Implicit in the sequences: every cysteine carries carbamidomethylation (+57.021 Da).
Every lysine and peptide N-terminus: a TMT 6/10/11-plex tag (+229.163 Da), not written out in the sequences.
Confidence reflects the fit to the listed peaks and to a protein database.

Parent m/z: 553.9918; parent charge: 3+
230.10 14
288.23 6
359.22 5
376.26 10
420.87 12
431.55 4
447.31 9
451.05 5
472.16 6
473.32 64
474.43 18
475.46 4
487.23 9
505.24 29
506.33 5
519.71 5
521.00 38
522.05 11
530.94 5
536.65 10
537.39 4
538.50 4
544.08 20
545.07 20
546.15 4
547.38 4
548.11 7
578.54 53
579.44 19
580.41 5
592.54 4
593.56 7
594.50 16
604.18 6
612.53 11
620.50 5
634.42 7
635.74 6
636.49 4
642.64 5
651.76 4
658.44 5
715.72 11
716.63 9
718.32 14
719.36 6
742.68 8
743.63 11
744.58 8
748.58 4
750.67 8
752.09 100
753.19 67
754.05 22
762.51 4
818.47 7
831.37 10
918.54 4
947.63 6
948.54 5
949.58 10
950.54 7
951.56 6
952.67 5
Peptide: CDVNISIRPK
How sure: 99%
Next best: none
PTMs: only the fixed ones
Elemental formula: C66[13C]8H128N18[15N]2O20S
Calculated mass: 1658.9544 Da
Measured neutral mass: 1658.954 Da
Stretches of unproven order: C1-D2, V3-N4, I7-R8
Fragment ions: 376.26 (y1+), 473.32 (y2+), 578.54 (y8++), 505.24 (b2+), 718.32 (b4+), 831.37 (b5+), 918.54 (b6+), 594.50 (b8++), 359.22 (y1-NH3+), 487.23 (b2-H2O+), 474.43 (y2+ isotope), 506.33 (b2+ isotope), 719.36 (b4+ isotope)

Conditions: The sample material stems from Synechococcus elongatus PCC 7942 = FACHB-805. Experimental condition: strain: PCC 7942; time: dusk; extract: insoluble pellet fraction. Digestion: trypsin. Recorded with CID fragmentation (instrument: Orbitrap Fusion Lumos). Fragment tolerance: 0.5 m/z.